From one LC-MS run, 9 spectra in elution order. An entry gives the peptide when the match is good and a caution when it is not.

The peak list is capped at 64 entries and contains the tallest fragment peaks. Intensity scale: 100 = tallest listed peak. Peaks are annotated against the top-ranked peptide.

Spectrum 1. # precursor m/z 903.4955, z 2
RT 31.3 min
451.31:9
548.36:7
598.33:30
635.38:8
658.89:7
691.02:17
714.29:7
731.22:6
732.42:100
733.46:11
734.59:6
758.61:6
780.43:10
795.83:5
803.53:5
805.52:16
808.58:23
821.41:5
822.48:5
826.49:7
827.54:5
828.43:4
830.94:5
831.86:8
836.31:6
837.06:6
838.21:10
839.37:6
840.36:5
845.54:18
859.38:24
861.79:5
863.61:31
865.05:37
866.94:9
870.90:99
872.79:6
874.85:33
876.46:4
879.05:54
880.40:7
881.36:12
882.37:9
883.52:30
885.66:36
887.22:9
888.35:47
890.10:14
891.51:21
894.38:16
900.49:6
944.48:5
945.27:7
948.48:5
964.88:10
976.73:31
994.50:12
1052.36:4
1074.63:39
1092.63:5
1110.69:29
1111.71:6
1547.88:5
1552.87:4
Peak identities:
ion	m/z
y1 +K(tmtpro)	451.31
y3 +PS	635.38
y4 +P	732.42
y5 +A	803.53
y6 +P	900.49
y8 +PL	1110.69
b7	1074.63
y8-H2O	1092.63
y10-H3PO4 2+	658.89
b3-H3PO4	598.33
b5-H3PO4	808.58
b5-H2O	888.35
b7-H3PO4	976.73
parent-H2O 2+	894.38
y4 13C	733.46
y8 13C	1111.71
Top hit: (tmtpro)-SHS(ph)PLPAPPSK(tmtpro) (almost certain, 98%)
Mods: a TMTpro tag on the N-terminus, phosphorylation on S3 and a TMTpro tag on K11
Elemental formula: C66[13C]14H131N16[15N]4O24P
Monoisotopic mass: 1804.9734 Da
Share of listed intensity explained: 36%

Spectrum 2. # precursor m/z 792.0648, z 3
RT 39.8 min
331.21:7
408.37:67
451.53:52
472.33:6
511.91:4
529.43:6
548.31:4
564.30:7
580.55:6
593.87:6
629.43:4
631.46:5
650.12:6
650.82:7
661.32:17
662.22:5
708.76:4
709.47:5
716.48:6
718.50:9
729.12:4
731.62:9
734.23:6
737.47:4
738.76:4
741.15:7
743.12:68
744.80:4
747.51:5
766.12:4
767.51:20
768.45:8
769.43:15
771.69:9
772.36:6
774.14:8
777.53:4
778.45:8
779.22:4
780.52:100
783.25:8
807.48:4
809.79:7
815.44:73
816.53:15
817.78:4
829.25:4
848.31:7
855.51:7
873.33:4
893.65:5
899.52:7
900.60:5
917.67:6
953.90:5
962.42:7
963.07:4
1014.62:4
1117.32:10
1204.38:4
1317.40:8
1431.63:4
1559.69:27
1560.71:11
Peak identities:
ion	m/z
y1 +K(tmtpro)	451.53
y2 +I	564.30
y3 +P	661.32
y3 2+	331.21
y4 +G	718.50
y5 +P	815.44
y5 2+	408.37
y6 2+ +Q	472.33
y7 2+ +N	529.43
y9 2+ +SL	629.43
b5	873.33
b7 +DE	1117.32
b8 +S	1204.38
b9 +L	1317.40
b10 +N	1431.63
b11 +Q	1559.69
b11 2+	780.52
b15 2+	962.42
b11-H3PO4 2+	731.62
b13-H2O 2+	848.31
b11-H2O 2+ or b11-NH3 2+	771.69
y3 13C	662.22
y5 13C	816.53
b11 13C	1560.71
Top hit: (tmtpro)-SQS(ph)GEDESLNQPGPIK(tmtpro) (highly likely, 90%); alternatively (tmtpro)-S(ph)QSGEDESLNQPGPIK(tmtpro) (less likely, 5%)
Mods: a TMTpro tag on the N-terminus, phosphorylation on S3 and a TMTpro tag on K16
Elemental formula: C85[13C]14H163N22[15N]4O38P
Monoisotopic mass: 2373.1710 Da
Share of listed intensity explained: 61%

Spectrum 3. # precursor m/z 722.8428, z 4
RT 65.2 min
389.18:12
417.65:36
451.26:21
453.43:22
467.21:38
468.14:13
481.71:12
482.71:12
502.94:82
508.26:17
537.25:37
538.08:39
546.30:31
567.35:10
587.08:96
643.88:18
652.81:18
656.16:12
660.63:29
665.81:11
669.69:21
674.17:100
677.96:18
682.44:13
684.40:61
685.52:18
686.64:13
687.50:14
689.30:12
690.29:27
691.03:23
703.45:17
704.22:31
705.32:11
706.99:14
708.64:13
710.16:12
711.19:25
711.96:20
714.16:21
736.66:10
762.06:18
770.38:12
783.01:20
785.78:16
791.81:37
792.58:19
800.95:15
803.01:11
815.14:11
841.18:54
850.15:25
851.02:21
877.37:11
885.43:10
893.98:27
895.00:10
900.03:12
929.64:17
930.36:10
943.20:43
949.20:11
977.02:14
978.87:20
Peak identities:
ion	m/z
y1 +K(tmtpro)	451.26
y2 +G	508.26
y14 2+	943.20
b3 +(tmtpro)-HTF	690.29
b5 2+ +SG	417.65
b6 2+ +V	467.21
b7 2+ +A	502.94
b10 2+ +SVE	660.63
b11 2+ +S	704.22
b8 2+ or y7 2+	546.30
Top hit: (tmtpro)-HTFSGVASVESS(ph)S(ph)GEAFHVGK(tmtpro) (less likely, 20%); alternatively (tmtpro)-HTFSGVAS(ph)VESS(ph)SGEAFHVGK(tmtpro) (less likely, 20%); alternatively (tmtpro)-HTFSGVASVES(ph)SS(ph)GEAFHVGK(tmtpro) (less likely, 20%); alternatively (tmtpro)-HTFSGVAS(ph)VESSS(ph)GEAFHVGK(tmtpro) (less likely, 15%)

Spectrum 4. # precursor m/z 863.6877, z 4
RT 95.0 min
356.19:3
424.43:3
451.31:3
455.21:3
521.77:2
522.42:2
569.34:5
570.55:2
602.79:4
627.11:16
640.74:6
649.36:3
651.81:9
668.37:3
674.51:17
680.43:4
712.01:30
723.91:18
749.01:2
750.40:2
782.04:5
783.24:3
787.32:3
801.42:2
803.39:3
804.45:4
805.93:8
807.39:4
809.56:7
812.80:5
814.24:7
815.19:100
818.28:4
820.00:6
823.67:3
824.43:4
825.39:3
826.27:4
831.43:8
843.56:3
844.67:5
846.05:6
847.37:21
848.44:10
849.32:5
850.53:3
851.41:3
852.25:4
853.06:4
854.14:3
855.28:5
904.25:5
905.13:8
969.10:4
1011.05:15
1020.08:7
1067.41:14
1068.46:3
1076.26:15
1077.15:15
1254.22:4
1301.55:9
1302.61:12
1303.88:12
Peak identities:
ion	m/z
y5	569.34
y6 +T(ph)	750.40
y7 +P	847.37
y11	1301.55
y14 2+ +LTL	815.19
b4	787.32
b9 2+	627.11
b16 2+	969.10
b18 2+ +TL	1076.26
b18-H2O 2+ or b18-NH3 2+	1067.41
Top hit: (tmtpro)-SHEEPSAPLPASQSTLTLPEEVPT(ph)PPSLR (more likely than not, 70%); alternatively (tmtpro)-SHEEPSAPLPASQSTLTLPEEVPTPPS(ph)LR (less likely, 20%)

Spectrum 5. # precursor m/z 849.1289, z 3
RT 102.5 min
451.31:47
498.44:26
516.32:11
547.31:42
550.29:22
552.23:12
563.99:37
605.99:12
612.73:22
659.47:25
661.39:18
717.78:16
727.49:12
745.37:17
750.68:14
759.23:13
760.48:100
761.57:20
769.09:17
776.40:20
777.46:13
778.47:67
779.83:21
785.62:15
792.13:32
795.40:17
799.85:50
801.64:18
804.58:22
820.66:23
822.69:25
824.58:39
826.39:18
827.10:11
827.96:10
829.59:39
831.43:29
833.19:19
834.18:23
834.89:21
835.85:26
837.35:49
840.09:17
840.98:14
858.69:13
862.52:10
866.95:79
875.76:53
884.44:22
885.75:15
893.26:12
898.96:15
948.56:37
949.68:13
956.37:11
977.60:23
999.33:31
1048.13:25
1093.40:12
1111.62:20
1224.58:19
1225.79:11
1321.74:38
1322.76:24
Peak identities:
ion	m/z
y1 +K(tmtpro)	451.31
y2 +V	550.29
y4 +PI	760.48
y6 +TS	948.56
y7 +Y	1111.62
y9 +PL	1321.74
y11 2+ +HM	795.40
b6	956.37
b7 +H	1093.40
b7 2+	547.31
b8 +M	1224.58
b10 2+ +PL	717.78
b11 2+ +Y	799.85
b16 2+	1048.13
b5-H3PO4	745.37
b7-H3PO4 2+	498.44
b8-H3PO4 2+	563.99
b13-H2O 2+	884.44
b16-H3PO4 2+	999.33
b8 2+ or y8 2+	612.73
b9 2+ or y9 2+	661.39
y4 13C	761.57
y9 13C	1322.76
Top hit: (tmtpro)-SS(ph)QGVLHMPLYTSPIVK(tmtpro) (about even, 60%); alternatively (tmtpro)-S(ph)SQGVLHMPLYTSPIVK(tmtpro) (about even, 40%)

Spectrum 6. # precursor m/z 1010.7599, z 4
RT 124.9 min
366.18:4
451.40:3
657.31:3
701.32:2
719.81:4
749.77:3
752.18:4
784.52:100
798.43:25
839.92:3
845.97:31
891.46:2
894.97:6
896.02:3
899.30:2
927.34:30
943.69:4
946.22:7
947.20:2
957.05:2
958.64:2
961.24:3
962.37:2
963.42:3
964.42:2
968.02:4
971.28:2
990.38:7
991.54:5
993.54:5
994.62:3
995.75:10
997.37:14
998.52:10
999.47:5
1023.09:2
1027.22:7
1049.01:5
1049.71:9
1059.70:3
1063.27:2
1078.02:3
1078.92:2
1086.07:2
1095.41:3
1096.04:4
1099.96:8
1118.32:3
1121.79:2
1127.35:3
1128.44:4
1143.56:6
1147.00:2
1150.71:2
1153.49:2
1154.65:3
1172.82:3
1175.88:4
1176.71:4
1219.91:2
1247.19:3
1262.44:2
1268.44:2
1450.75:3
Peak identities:
ion	m/z
y1 +K(tmtpro)	451.40
y6	1059.70
y18 2+	1127.35
y19 2+ +P	1175.88
y19 3+	784.52
b9	997.37
b12 +PPA	1262.44
b8-H3PO4	798.43
b9-H3PO4	899.30
b9 13C	998.52
Top hit: (ac)-M(ox)LSGS(ph)PGQTPPAPFPSPPPPAPAQPPPPFPQFHVK(tmtpro) (more likely than not, 70%); alternatively (ac)-M(ox)LS(ph)GSPGQTPPAPFPSPPPPAPAQPPPPFPQFHVK(tmtpro) (less likely, 10%); alternatively (ac)-M(ox)LSGSPGQT(ph)PPAPFPSPPPPAPAQPPPPFPQFHVK(tmtpro) (less likely, 5%)

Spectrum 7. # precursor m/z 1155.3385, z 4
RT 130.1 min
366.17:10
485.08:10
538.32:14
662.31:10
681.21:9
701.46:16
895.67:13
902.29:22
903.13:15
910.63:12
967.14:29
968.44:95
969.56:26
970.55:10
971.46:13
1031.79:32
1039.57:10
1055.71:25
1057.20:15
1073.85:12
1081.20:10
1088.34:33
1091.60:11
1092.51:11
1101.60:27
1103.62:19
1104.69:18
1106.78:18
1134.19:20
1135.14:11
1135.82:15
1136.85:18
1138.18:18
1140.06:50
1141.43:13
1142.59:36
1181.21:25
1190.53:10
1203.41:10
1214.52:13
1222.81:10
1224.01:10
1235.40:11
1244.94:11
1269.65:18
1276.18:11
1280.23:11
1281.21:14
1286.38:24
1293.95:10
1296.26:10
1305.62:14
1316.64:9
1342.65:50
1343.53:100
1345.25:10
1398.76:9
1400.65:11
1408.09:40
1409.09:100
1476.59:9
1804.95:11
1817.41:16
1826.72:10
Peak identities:
ion	m/z
y2 +SK(tmtpro)	538.32
y3 +Y	701.46
y6 +PGL	968.44
y6 2+	485.08
y7 +S	1055.71
y8 +S	1142.59
y9 +Y	1305.62
y18 2+	1081.20
y21 2+ +EGP	1222.81
y23 2+ +EL	1343.53
b10 2+	910.63
b11 2+ +L	967.14
b12 2+ +E	1031.79
b13 2+ +L	1088.34
b17 2+	1286.38
b18 2+ +I	1342.65
b14-H3PO4 2+	1103.62
b18-H3PO4 2+	1293.95
y24 2+ or y10-H2O	1400.65
b19 2+ or b20-H3PO4 2+	1408.09
y6 13C	969.56
Top hit: (tmtpro)-K(tmtpro)LDDQS(ph)EDEALELEGPLIMPGSGSIYSSPGLYSK(tmtpro) (highly likely, 90%)
Mods: a TMTpro tag on the N-terminus, a TMTpro tag on K1, phosphorylation on S6 and a TMTpro tag on K34
Elemental formula: C182[13C]21H325N40[15N]6O70PS
Monoisotopic mass: 4617.3271 Da
Share of listed intensity explained: 47%

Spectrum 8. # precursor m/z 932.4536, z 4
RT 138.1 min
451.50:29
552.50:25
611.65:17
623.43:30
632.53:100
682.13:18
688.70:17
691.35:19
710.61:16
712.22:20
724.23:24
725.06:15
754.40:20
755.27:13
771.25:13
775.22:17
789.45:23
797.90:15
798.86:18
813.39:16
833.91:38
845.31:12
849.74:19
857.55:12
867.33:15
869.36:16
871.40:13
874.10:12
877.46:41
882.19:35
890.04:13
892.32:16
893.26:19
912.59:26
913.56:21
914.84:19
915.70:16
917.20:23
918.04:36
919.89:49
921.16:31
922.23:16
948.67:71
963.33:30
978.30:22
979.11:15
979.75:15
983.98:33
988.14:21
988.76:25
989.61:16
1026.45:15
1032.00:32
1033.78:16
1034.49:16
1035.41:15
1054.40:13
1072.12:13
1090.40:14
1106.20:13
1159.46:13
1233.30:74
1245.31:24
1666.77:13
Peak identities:
ion	m/z
y1 +K(tmtpro)	451.50
y2 +T	552.50
y3 +A	623.43
y9 2+	632.53
y10 2+ +V	682.13
y11 2+ +G	710.61
y12 2+ +E	775.22
y16 2+	988.14
y17 2+ +S	1032.00
b16 2+	1090.40
b4-NH3	869.36
y4 or b3-H2O	754.40
Top hit: (tmtpro)-WNS(ph)NDFIDAFASPTEVEGVPDPTVMATK(tmtpro) (about even, 55%); alternatively (tmtpro)-WNSNDFIDAFAS(ph)PTEVEGVPDPTVMATK(tmtpro) (less likely, 30%)

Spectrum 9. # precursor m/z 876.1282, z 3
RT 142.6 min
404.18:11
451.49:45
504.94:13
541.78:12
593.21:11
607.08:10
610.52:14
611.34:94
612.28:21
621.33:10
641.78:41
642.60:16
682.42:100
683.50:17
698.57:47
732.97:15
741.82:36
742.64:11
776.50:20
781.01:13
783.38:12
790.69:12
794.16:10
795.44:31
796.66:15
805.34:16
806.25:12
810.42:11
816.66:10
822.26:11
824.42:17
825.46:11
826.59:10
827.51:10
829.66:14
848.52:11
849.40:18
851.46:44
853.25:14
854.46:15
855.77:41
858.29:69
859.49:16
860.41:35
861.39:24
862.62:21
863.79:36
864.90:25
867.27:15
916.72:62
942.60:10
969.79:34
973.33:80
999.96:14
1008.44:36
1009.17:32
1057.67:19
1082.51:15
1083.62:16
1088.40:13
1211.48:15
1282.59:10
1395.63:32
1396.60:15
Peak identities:
ion	m/z
y1 +K(tmtpro)	451.49
y2 +C(cam)	611.34
y3 +A	682.42
y4 +L	795.44
y5 +F	942.60
y6 +D	1057.67
y12 2+	829.66
b1 +(tmtpro)-V	404.18
b7	1082.51
b8 +E	1211.48
b9 +A	1282.59
b9 2+	641.78
b10 +L	1395.63
b10 2+	698.57
b11 2+ +S	741.82
b14 2+ +SDF	916.72
b15 2+ +L	973.33
b16 2+ +A	1008.44
b11-H2O 2+	732.97
b12-H2O 2+	776.50
b13-H3PO4 2+	794.16
y2 13C	612.28
y3 13C	683.50
b10 13C	1396.60
Top hit: (tmtpro)-VSS(ph)PTLLEALSSDFLAC(cam)K(tmtpro) (more likely than not, 75%); alternatively (tmtpro)-VS(ph)SPTLLEALSSDFLAC(cam)K(tmtpro) (less likely, 15%); alternatively (tmtpro)-VSSPT(ph)LLEALSSDFLAC(cam)K(tmtpro) (less likely, 5%)

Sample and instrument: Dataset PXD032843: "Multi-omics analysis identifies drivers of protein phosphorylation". The sample under study is from Mus musculus. Urea lysis, reduction/alkylation, Lys-C/trypsin digestion, TMT16plex (heart, kidney) or TMT11plex (liver) labelling with pooled reference channel, Fe-NTA phosphopeptide enrichment; nanoLC on Orbitrap Eclipse/Lumos, SPS-MS3, FAIMS. Sample details: strain: Collaborative Cross strains (mixed in multiplex); material: kidney; treatment: fasted 6 hours; extract: Fe-NTA phosphopeptide enrichment; multiplexed samples: male and female mice of 58 Collaborative Cross strains plus pooled reference. Proteins were proteolysed with trypsin. The data were collected using CID fragmentation. The fragment scans are low resolution (about ±0.5 m/z).